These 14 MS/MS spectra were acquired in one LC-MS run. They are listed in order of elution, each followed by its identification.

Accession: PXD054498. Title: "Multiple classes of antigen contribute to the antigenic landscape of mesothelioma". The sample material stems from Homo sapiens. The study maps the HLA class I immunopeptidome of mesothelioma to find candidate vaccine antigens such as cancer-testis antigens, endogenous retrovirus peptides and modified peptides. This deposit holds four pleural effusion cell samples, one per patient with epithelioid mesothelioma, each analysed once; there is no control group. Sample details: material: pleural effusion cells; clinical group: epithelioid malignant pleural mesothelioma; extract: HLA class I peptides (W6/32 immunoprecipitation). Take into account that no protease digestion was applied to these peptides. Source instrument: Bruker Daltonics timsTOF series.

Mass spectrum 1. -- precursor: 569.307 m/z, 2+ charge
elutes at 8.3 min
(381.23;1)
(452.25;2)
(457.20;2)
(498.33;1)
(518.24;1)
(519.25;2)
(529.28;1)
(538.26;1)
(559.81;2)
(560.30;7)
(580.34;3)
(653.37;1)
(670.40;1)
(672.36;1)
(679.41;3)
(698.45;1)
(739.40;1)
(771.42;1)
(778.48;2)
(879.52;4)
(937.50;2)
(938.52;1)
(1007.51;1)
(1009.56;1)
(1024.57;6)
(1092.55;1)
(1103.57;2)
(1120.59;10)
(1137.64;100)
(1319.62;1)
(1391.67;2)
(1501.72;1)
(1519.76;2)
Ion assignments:
452.25: y4+
580.34: y5+ +K
679.41: y6+ +V
778.48: y7+ +V
879.52: y8+ +T
381.23: y7-NH3++
739.40: b7-H2O+
938.52: b9-H2O+
560.30: p-H2O++
Possible identities:
- EETVVKAKAY | high

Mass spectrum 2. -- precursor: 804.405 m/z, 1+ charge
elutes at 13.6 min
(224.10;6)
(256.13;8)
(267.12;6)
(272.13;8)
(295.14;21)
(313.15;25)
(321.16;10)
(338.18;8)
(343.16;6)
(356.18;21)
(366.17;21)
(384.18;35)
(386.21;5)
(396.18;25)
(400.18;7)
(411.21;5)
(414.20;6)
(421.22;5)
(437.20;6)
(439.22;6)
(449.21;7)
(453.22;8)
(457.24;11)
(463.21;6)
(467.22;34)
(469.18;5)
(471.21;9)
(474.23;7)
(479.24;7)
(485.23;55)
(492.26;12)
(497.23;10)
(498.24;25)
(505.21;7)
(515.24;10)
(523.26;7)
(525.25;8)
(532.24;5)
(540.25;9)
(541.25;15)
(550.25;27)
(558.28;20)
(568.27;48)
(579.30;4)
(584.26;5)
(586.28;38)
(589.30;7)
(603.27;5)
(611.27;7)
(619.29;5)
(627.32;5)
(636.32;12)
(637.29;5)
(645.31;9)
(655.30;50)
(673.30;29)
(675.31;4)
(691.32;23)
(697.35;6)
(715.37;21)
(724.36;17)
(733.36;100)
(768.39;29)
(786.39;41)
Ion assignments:
421.22: y4+
492.26: y5+ +A
579.30: y6+ +S
636.32: y7+ +G
733.36: y8+ +P
313.15: b4+
384.18: b5+ +A
485.23: b6+ +T
586.28: b7+ +T
673.30: b8+ +S
295.14: b4-H2O+
366.17: b5-H2O+
467.22: b6-H2O+
568.27: b7-H2O+
655.30: b8-H2O+
356.18: a5+
457.24: a6+
558.28: a7+
645.31: a8+
786.39: p-H2O+
414.20: PGSAT internal
515.24: PGSATT internal
Possible identities:
- APGSATTSL | very high

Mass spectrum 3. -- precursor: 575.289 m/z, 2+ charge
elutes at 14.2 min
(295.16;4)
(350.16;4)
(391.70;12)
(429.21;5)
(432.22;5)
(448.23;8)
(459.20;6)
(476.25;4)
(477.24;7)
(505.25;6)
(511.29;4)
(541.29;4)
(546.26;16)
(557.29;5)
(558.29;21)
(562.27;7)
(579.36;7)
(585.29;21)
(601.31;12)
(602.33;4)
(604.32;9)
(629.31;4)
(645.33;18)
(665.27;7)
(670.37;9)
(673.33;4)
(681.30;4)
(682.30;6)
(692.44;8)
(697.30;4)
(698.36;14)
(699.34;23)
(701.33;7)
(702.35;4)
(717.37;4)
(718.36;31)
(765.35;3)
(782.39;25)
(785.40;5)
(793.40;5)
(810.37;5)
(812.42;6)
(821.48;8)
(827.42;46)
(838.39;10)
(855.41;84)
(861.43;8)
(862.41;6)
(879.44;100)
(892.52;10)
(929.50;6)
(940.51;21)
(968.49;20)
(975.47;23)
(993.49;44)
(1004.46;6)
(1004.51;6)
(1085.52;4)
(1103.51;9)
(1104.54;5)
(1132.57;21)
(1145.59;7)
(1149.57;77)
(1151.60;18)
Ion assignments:
295.16: y2+ +LY
432.22: y3+ +H
546.26: y4+ +N
645.33: y5+ +V
782.39: y6+ +H
391.70: y6++
879.44: y7+ +P
993.49: y8+ +N
505.25: b5+
604.32: b6+ +V
718.36: b7+ +N
855.41: b8+ +H
968.49: b9+ +L
765.35: y6-NH3+
862.41: y7-NH3+
701.33: b7-NH3+
838.39: b8-NH3+
476.25: b9-NH3++
827.42: a8+
940.51: a9+
1149.57: p+
448.23: VNPH internal
585.29: PHVNH internal
698.36: PHVNHL internal
Possible identities:
- GVNPHVNHLY | very high
Probable co-eluting peptide: EEAEIIRKY [z=2] - y4+ 579.36, y5+ 692.44, y6+ 821.48, y7+ 892.52

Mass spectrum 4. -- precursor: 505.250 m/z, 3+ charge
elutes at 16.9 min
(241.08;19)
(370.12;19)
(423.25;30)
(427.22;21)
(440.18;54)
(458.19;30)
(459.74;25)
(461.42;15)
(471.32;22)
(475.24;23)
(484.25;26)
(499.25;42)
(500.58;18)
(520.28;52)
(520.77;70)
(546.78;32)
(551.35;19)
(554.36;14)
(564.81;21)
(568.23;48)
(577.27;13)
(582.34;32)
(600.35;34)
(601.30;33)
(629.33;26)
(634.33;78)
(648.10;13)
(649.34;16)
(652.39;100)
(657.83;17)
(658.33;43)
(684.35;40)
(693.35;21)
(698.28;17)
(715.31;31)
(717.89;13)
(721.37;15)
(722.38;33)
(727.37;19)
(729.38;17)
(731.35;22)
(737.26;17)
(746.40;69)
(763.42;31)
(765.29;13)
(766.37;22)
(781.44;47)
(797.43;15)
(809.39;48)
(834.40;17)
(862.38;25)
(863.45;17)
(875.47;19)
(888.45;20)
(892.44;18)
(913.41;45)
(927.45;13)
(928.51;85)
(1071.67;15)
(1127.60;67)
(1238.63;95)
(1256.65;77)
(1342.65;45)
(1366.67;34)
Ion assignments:
423.25: y3+ +KLY
551.35: y4+ +K
652.39: y5+ +T
781.44: y6+ +E
928.51: y7+ +F
1127.60: y9+ +AQ
1256.65: y10+ +E
693.35: y11++ +E
458.19: b4+
763.42: y6-H2O+
520.28: y8-NH3++
1238.63: y10-H2O+
684.35: y11-H2O++
241.08: b2-NH3+
370.12: b3-NH3+
440.18: b4-H2O+
568.23: b5-H2O+
715.31: b6-H2O+
601.30: b10-H2O++
657.83: b11-H2O++
658.33: b11-NH3++
499.25: p-H2O+++
471.32: TKKL internal
Possible identities:
- QEEAQFETKKLY | very high

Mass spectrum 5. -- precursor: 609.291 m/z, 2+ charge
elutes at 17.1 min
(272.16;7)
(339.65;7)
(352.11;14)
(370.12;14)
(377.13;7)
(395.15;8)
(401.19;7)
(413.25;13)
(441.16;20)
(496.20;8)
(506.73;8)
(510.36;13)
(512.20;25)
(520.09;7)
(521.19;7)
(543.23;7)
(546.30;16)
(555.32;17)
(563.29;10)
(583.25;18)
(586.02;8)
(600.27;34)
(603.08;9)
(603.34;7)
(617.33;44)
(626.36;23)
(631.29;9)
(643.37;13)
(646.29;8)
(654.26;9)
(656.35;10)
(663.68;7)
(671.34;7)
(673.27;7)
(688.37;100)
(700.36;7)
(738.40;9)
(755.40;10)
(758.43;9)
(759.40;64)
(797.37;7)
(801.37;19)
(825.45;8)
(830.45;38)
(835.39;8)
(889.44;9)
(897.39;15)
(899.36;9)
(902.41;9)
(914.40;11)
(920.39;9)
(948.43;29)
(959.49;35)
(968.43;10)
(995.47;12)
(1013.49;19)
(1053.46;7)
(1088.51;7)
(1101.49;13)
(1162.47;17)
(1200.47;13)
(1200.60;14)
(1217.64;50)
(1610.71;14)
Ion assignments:
759.40: y7+
830.45: y8+ +A
959.49: y9+ +E
1088.51: y10+ +E
671.34: b6+
1013.49: b10+
370.12: b3-H2O+
441.16: b4-H2O+
995.47: b10-H2O+
600.27: p-H2O++
413.25: EAVL internal
Possible identities:
- EEEAVLVGGEW | high
- ATPMETGIAETP | very low
More than one peptide fits the precursor and some of the fragments.

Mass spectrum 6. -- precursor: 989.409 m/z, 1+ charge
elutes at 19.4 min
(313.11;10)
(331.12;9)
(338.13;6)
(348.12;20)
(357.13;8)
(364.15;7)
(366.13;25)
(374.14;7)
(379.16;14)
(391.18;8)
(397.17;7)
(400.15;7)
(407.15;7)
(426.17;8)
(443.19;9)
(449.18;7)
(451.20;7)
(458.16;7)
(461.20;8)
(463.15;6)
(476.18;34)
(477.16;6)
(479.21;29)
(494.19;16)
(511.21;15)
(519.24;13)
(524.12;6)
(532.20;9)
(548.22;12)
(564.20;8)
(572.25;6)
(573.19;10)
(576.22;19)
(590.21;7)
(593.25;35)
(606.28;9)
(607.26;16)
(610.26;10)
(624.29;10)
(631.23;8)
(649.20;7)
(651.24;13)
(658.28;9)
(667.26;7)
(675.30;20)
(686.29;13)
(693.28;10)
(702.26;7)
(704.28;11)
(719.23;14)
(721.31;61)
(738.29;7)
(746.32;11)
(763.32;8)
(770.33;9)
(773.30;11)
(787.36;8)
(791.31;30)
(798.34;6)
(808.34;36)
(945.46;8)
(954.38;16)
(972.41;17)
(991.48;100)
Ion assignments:
397.17: y3+ +QSY
511.21: y4+ +N
624.29: y5+ +L
787.36: y6+ +Y
366.13: b3+ +DSY
479.21: b4+ +L
593.25: b5+ +N
721.31: b6+ +Q
808.34: b7+ +S
379.16: y3-H2O+
494.19: y4-NH3+
606.28: y5-H2O+
607.26: y5-NH3+
770.33: y6-NH3+
461.20: b4-H2O+
576.22: b5-NH3+
704.28: b6-NH3+
791.31: b7-NH3+
338.13: a3+
Possible identities:
- DSYLNQSY | very high

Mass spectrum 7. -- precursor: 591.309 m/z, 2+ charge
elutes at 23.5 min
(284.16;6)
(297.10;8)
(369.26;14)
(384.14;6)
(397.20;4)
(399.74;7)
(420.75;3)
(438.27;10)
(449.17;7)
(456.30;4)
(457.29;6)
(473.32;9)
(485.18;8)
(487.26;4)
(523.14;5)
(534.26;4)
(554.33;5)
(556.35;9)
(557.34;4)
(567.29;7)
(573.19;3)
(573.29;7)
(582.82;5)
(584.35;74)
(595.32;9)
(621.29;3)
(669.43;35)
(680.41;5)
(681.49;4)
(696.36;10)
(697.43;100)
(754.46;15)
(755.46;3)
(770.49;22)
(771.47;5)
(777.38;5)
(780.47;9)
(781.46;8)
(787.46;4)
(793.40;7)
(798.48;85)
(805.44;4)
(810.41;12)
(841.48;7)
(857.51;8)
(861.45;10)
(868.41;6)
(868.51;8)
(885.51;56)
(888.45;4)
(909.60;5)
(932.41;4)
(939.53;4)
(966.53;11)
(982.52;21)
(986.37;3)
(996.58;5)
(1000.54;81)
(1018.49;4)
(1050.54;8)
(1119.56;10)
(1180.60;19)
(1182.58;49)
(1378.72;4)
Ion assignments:
297.10: y2+ +DY
384.14: y3+ +S
485.18: y4+ +T
369.26: b3+ +RVL
456.30: b4+ +S
584.35: b5+ +Q
697.43: b6+ +L
798.48: b7+ +T
399.74: b7++
885.51: b8+ +S
1000.54: b9+ +D
438.27: b4-H2O+
284.16: b5-NH3++
680.41: b6-NH3+
780.47: b7-H2O+
781.46: b7-NH3+
868.51: b8-NH3+
982.52: b9-H2O+
556.35: a5+
669.43: a6+
770.49: a7+
857.51: a8+
Possible identities:
- RVLSQLTSDY | very high

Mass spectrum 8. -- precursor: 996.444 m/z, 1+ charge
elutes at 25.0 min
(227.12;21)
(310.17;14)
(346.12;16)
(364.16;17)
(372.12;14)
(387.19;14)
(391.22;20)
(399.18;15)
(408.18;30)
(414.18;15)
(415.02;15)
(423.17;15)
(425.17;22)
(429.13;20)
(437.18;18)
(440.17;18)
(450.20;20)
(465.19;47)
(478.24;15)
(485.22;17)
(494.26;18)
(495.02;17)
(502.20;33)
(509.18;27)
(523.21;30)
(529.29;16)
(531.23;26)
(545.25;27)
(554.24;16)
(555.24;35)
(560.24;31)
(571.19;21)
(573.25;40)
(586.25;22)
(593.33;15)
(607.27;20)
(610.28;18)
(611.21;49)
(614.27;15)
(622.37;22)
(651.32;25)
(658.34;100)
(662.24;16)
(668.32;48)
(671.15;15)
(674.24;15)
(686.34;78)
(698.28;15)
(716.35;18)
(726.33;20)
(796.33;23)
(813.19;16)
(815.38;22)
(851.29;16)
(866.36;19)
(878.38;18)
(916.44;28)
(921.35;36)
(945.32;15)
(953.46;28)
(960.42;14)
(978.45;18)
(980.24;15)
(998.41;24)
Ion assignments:
651.32: y6+
346.12: b3+ +SEE
502.20: b5+ +VG
573.25: b6+ +A
686.34: b7+ +L
815.38: b8+ +E
555.24: b6-H2O+
668.32: b7-H2O+
545.25: a6+
658.34: a7+
978.45: p-H2O+
Possible identities:
- SEEVGALEY | very high

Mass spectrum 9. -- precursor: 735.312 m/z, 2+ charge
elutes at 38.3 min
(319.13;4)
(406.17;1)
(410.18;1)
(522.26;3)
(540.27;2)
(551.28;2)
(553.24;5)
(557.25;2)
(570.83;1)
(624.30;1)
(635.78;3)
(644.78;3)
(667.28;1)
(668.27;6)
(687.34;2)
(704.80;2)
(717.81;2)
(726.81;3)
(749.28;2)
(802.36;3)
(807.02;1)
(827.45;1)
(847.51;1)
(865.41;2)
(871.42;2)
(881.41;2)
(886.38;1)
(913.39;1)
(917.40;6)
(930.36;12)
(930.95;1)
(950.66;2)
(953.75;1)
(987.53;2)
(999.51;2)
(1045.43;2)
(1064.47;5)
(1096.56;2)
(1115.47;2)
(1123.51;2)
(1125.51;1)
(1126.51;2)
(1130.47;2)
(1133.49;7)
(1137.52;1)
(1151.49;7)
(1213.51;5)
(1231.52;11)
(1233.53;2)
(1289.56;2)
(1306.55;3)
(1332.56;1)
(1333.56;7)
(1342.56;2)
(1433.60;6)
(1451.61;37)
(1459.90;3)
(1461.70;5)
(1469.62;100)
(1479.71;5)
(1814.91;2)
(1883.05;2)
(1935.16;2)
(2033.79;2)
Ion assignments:
319.13: y2+ +HY
406.17: y3+ +S
553.24: y4+ +F
668.27: y5+ +D
930.36: y7+ +FD
1130.47: y9+ +SI
1231.52: y10+ +T
1332.56: y11+ +T
540.27: b5+
687.34: b6+ +F
802.36: b7+ +D
917.40: b8+ +D
1064.47: b9+ +F
1151.49: b10+ +S
644.78: b11++ +H
1213.51: y10-H2O+
522.26: b5-H2O+
1133.49: b10-H2O+
635.78: b11-H2O++
1123.51: a10+
726.81: p-NH3++
1469.62: p+
Possible identities:
- HTTSIFDDFSHY | very high

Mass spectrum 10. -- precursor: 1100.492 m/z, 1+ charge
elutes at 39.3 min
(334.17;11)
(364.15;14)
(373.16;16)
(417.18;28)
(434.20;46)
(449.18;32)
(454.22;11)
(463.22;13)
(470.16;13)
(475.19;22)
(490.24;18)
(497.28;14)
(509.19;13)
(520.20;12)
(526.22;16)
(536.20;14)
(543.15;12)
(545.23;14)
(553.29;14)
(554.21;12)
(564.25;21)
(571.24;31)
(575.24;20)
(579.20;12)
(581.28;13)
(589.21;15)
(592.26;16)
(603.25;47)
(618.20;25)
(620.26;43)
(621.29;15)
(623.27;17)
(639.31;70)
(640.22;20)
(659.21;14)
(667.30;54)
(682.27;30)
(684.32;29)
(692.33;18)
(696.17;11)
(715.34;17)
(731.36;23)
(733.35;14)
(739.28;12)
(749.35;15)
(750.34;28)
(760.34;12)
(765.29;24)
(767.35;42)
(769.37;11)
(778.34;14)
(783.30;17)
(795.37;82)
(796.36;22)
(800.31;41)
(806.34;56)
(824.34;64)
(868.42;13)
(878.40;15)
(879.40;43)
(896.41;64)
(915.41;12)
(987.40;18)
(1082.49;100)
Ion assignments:
434.20: y3+ +QTW
581.28: y4+ +F
767.35: y6+ +EG
824.34: y7+ +G
987.40: y8+ +Y
334.17: b3+ +IYG
463.22: b4+ +E
667.30: b6+ +GF
795.37: b7+ +Q
896.41: b8+ +T
564.25: y4-NH3+
620.26: y5-H2O+
621.29: y5-NH3+
749.35: y6-H2O+
750.34: y6-NH3+
806.34: y7-H2O+
778.34: b7-NH3+
878.40: b8-H2O+
879.40: b8-NH3+
639.31: a6+
868.42: a8+
1082.49: p-H2O+
Possible identities:
- IYGEGFQTW | very high

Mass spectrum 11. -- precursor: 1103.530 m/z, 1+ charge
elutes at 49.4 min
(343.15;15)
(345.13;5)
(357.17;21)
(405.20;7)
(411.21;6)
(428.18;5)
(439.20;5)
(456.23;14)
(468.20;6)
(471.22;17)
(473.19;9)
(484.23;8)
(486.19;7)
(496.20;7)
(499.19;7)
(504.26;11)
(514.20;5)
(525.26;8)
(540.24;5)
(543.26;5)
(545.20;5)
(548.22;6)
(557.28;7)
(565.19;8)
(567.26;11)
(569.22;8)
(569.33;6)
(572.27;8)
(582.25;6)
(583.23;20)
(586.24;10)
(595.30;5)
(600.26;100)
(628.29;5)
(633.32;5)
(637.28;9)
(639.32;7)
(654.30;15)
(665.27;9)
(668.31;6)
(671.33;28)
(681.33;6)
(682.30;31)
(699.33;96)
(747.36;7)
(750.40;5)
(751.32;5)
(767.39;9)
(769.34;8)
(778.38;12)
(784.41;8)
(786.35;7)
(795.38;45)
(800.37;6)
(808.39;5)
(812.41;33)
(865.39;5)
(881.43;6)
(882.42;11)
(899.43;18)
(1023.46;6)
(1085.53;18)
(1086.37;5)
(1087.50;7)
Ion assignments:
633.32: y5+
747.36: y6+ +N
357.17: b3+ +NEI
471.22: b4+ +N
600.26: b5+ +E
699.33: b6+ +V
812.41: b7+ +L
899.43: b8+ +S
582.25: b5-H2O+
583.23: b5-NH3+
682.30: b6-NH3+
795.38: b7-NH3+
881.43: b8-H2O+
882.42: b8-NH3+
671.33: a6+
784.41: a7+
1085.53: p-H2O+
343.15: NEV internal
456.23: INEV internal
Possible identities:
- NEINEVLSW | very high

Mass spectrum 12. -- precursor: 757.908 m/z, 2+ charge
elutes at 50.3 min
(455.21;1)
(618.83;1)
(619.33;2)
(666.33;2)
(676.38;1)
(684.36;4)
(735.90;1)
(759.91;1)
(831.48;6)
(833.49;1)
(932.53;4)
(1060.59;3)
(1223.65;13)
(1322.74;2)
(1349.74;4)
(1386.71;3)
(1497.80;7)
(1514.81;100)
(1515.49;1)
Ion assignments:
831.48: y6+
932.53: y7+ +T
1060.59: y8+ +Q
1223.65: y9+ +Y
1386.71: y10+ +Y
618.83: b9++
1349.74: b10+ +L
666.33: b5-H2O+
1514.81: p+
Possible identities:
- KYYQTPRLWLF | very high

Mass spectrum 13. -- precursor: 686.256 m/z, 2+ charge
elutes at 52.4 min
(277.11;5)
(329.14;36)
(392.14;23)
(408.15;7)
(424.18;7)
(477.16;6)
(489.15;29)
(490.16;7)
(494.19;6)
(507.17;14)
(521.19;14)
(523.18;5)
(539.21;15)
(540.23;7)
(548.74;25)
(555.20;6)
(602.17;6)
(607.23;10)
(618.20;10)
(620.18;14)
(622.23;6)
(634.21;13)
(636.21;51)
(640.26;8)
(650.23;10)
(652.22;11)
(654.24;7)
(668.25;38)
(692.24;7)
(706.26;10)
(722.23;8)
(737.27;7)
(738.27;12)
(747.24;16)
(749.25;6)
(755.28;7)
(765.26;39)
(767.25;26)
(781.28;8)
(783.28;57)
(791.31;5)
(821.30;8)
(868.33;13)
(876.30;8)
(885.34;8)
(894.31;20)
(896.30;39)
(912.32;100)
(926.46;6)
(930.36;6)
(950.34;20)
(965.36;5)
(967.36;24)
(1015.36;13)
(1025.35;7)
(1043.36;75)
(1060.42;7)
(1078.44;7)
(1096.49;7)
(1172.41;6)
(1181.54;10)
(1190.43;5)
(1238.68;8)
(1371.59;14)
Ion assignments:
329.14: y2+ +FY
277.11: b2+ +FE
424.18: b3+ +F
539.21: b4+ +D
668.25: b5+ +E
783.28: b6+ +D
912.32: b7+ +E
1043.36: b8+ +M
1190.43: b9+ +F
650.23: b5-H2O+
765.26: b6-H2O+
894.31: b7-H2O+
1025.35: b8-H2O+
1172.41: b9-H2O+
640.26: a5+
755.28: a6+
1015.36: a8+
392.14: EFD internal
408.15: EMF internal
489.15: DEDE internal
507.17: FDED internal
521.19: EFDE internal
523.18: DEMF internal
490.16: DEDE internal isotope
Possible identities:
- FEFDEDEMFY | very high

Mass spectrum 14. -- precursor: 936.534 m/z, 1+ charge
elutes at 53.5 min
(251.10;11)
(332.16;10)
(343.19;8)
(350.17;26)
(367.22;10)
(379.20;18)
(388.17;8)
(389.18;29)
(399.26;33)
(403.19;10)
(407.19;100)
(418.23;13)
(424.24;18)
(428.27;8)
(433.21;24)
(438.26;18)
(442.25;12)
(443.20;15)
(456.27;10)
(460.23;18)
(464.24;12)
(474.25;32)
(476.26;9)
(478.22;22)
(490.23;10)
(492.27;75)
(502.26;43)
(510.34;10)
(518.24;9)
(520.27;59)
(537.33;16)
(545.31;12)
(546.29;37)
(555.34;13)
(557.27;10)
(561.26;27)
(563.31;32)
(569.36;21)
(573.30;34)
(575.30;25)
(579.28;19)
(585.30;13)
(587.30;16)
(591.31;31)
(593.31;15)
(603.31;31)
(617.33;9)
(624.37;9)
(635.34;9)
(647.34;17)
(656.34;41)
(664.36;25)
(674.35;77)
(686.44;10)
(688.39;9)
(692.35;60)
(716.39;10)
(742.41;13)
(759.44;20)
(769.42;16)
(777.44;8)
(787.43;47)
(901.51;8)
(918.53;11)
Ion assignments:
686.44: y7+
251.10: b2+ +SY
350.17: b3+ +V
407.19: b4+ +G
520.27: b5+ +I
591.31: b6+ +A
692.35: b7+ +T
399.26: y4-H2O+
569.36: y6-H2O+
389.18: b4-H2O+
502.26: b5-H2O+
573.30: b6-H2O+
674.35: b7-H2O+
787.43: b8-H2O+
379.20: a4+
492.27: a5+
563.31: a6+
664.36: a7+
918.53: p-H2O+
343.19: GIAT internal
Possible identities:
- SYVGIATLI | very high